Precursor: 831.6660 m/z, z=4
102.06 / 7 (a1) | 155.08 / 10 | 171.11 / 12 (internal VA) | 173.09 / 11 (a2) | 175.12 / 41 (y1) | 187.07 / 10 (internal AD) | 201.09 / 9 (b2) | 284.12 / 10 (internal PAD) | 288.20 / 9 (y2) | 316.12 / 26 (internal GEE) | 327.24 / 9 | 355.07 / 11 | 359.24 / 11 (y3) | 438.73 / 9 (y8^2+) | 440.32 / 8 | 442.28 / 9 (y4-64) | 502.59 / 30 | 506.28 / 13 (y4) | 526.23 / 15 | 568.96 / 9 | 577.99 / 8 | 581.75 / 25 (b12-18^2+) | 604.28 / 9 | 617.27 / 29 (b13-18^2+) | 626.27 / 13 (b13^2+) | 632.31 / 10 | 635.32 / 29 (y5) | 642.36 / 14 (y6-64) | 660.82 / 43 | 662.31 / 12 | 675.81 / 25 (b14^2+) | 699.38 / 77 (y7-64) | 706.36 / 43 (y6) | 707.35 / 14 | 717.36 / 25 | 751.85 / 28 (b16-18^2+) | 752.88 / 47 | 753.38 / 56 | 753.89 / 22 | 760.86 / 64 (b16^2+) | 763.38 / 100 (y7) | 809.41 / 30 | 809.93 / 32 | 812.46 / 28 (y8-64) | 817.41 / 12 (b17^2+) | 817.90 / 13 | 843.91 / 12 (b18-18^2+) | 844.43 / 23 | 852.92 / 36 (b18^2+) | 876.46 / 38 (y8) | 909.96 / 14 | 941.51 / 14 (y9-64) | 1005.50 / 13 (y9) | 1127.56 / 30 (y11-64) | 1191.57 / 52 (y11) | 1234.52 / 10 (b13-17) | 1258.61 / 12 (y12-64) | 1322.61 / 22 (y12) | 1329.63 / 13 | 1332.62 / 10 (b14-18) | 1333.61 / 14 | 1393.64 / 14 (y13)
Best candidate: EAPADM[+15.9949]GAHQGVAVLGIALIAMGEEIGAEM[+15.9949]ALR [confident]
Modifications: oxidation on M6 and oxidation on M30 | Chemical formula: C141H235N39O47S3 | Theoretical neutral mass: 3322.6360 Da | Intensity explained: 66% | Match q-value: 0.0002 | Protein's organism: Homo sapiens | Order taken from the database: E1-A2, P3-A13, L15-G16, G23-E24

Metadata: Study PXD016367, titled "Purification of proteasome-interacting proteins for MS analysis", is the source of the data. Derived from Homo sapiens. Sample conditions: strain: HCT116; material: cells; genotype: PSMD6-EGFP-3xFLAG knock-in (homozygous); treatment: formaldehyde cross-linking 0.2%; extract: anti-FLAG pull-down, FLAG peptide elution. The peptides result from digestion with trypsin. Setup: Q Exactive, HCD.